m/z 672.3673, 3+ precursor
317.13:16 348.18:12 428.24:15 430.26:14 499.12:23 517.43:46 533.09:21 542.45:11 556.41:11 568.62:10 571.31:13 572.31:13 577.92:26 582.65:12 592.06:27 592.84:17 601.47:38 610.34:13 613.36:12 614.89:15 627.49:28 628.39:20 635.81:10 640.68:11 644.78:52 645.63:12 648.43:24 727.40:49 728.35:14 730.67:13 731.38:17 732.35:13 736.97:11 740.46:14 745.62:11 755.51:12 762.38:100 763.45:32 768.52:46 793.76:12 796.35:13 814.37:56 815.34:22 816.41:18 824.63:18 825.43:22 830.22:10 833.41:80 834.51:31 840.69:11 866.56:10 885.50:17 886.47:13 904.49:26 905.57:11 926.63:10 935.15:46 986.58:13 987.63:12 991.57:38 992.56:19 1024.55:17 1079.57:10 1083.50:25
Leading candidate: AKEVAEVSPLSAANMSIAVK
Confidence: confident
PTMs: none
Chemical formula: C87H151N23O29S
Error: +1.6 ppm
Order taken from the database: A1-V4, A5-V7, P9-L10
Fragment annotation: 317.13: y3 | 428.24: b4 | 430.26: y4 | 517.43: y5 | 556.41: b11(2+) | 592.06: b12(2+) | 601.47: y12(2+) | 610.34: b6-18 | 627.49: b13(2+) | 644.78: y13(2+) | 648.43: y6 | 727.40: b7 | 728.35: b7+i | 762.38: y7 | 763.45: y7+i | 814.37: b8 | 815.34: b8+i | 833.41: y8 | 834.51: y8+i | 885.50: b18(2+) | 904.49: y9 | 905.57: y9+i | 935.15: b19(2+) | 991.57: y10 | 992.56: y10+i | 1024.55: b10

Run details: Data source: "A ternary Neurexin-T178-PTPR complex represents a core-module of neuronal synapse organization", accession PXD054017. Organisms in this study: Mus musculus and Rattus norvegicus. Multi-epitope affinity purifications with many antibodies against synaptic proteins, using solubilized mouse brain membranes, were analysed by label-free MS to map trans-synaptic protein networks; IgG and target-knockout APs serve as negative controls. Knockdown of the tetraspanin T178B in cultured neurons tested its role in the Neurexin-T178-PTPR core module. Sample conditions: material: brain membrane fraction; treatment: affinity purification with anti-NRX1A; method: Orbitrap Elite, CID top10. For digestion, trypsin was used. Expect fragment mass errors of up to 0.5 m/z.